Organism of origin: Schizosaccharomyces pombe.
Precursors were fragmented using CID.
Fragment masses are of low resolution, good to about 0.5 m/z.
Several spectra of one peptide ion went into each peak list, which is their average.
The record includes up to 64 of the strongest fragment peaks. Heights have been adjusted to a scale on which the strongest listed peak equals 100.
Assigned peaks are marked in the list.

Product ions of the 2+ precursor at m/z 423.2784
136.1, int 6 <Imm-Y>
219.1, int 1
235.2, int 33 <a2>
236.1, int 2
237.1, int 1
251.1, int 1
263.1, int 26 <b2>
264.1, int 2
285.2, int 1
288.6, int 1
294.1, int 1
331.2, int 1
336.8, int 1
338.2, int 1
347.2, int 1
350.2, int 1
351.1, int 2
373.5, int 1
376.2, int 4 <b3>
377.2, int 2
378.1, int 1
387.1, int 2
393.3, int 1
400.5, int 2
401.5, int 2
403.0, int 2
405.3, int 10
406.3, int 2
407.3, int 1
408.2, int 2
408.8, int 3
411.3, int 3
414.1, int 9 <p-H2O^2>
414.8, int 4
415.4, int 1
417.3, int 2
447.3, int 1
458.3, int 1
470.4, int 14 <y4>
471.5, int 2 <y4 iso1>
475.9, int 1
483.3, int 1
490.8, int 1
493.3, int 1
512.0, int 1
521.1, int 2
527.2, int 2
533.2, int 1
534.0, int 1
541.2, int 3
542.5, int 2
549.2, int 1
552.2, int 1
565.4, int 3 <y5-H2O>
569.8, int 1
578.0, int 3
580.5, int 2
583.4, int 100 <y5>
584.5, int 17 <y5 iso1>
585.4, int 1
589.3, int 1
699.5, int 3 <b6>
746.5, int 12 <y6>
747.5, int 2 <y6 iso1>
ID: VYLPLIK, 98%
Elemental formula: C43H72N8O9 | Matched intensity: 71% | Bond coverage: 4 of 6 | Species: Schizosaccharomyces pombe